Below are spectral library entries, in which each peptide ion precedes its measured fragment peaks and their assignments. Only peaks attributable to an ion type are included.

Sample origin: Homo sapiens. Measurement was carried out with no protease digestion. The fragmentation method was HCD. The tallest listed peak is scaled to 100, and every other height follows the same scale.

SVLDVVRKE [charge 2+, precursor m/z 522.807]
159.11: 74 = a2+
187.11: 89 = b2+
415.22: 17 = b4+
429.75: 100 = y7++
479.29: 39 = y8++
531.32: 19 = y4+
630.39: 27 = y5+
745.42: 56 = y6+
858.51: 62 = y7+
How sure: confident